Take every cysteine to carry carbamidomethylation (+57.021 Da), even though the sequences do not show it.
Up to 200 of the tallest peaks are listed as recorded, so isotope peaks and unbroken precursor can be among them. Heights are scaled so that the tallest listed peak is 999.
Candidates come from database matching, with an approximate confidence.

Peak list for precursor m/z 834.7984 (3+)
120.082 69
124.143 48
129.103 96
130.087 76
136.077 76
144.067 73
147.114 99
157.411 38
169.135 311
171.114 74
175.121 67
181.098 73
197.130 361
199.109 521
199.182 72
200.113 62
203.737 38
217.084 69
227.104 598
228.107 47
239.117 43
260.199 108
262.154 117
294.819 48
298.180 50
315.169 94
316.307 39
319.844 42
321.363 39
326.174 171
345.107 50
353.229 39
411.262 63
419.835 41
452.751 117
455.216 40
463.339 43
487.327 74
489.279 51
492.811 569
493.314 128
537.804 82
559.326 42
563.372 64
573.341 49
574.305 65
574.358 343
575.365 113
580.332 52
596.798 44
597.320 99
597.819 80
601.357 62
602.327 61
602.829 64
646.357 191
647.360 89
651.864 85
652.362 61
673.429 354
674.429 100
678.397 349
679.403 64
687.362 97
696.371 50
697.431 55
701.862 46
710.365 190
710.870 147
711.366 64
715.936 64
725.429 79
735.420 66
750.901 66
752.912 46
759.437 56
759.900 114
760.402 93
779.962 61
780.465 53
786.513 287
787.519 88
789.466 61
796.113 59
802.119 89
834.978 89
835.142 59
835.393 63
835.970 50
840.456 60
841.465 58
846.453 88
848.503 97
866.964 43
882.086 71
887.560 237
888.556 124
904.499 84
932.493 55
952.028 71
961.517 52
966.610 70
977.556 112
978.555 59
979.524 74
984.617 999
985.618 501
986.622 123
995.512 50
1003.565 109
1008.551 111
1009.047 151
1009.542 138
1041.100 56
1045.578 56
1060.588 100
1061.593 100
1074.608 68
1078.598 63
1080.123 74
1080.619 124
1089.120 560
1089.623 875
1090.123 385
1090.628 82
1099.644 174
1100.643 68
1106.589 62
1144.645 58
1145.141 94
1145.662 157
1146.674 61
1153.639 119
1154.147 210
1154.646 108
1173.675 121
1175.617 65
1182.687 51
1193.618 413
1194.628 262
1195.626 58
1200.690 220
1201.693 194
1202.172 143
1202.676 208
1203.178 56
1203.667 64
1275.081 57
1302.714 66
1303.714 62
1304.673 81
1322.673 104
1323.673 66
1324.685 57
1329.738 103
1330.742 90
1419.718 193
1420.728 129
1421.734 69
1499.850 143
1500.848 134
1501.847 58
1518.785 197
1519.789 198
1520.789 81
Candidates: {"VPEPVRPIN[Deamidated]GIETDPTLVSNLLK": "fairly confident, 95%"}
Modifications: deamidation on N9
Mass error: -0.3 ppm
Matched intensity: 67%
Bond coverage: 17 of 22
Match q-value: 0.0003
Peak assignments: [(129.103, "y1-H2O"), (130.087, "y1-NH3"), (147.114, "y1"), (169.135, "a2"), (171.114, "int(GI)"), (181.098, "int(PT-H2O)"), (197.130, "b2"), (199.109, "int(PT)"), (200.113, "int(PT) 13C"), (217.084, "int(TD)"), (227.104, "int(PE)"), (228.107, "int(PE) 13C"), (260.199, "y2"), (298.180, "a3"), (315.169, "int(SNL)"), (326.174, "b3"), (411.262, "int(PTLV)"), (487.327, "y4"), (492.811, "y9++"), (493.314, "y9++ 13C"), (563.372, "int(PVRPI)"), (574.358, "y5"), (575.365, "y5 13C"), (651.864, "b12++"), (652.362, "b12++ 13C"), (673.429, "y6"), (674.429, "y6 13C"), (678.397, "b6"), (679.403, "b6 13C"), (750.901, "b14-H2O++"), (759.900, "b14++"), (760.402, "b14++ 13C"), (786.513, "y7"), (787.519, "y7 13C"), (887.560, "y8"), (888.556, "y8 13C"), (904.499, "y17-NH3++"), (966.610, "y9-H2O"), (984.617, "y9"), (985.618, "y9 13C"), (986.622, "y9 13C2"), (1003.565, "b9"), (1008.551, "b19++"), (1009.047, "b19++ 13C"), (1009.542, "b19++ 13C2"), (1060.588, "b10"), (1061.593, "b10 13C"), (1080.123, "y20-H2O++"), (1080.619, "y20-NH3++"), (1089.120, "y20++"), (1089.623, "y20++ 13C"), (1090.123, "y20++ 13C2"), (1090.628, "y20++ 13C3"), (1099.644, "y10"), (1100.643, "y10 13C"), (1144.645, "y21-H2O++"), (1145.141, "y21-NH3++"), (1153.639, "y21++"), (1154.147, "y21++ 13C"), (1154.646, "y21++ 13C2"), (1173.675, "b11"), (1182.687, "y11-H2O"), (1200.690, "y11"), (1201.693, "y11 13C"), (1202.172, "y22++"), (1202.676, "y22++ 13C"), (1203.178, "y22++ 13C2"), (1302.714, "b12"), (1303.714, "b12 13C"), (1329.738, "y12"), (1330.742, "y12 13C"), (1499.850, "y14"), (1500.848, "y14 13C"), (1501.847, "y14 13C2"), (1518.785, "b14"), (1519.789, "b14 13C"), (1520.789, "b14 13C2")]

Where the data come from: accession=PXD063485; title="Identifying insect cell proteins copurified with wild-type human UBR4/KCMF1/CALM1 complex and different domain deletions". Sample origin: Trichoplusia ni. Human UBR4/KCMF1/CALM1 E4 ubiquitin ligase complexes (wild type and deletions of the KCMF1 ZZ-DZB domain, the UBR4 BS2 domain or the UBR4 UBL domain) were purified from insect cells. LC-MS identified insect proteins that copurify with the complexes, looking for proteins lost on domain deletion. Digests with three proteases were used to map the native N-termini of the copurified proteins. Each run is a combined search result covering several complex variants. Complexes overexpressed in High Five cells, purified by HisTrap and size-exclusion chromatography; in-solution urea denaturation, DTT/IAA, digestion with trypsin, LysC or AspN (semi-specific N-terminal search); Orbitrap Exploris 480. Sample details: strain: High Five cells; material: purified recombinant human UBR4/KCMF1/CALM1 complex with copurified insect proteins; extract: HisTrap affinity and size-exclusion purification. Cleaved with trypsin. Acquisition: HCD on Orbitrap Exploris 480.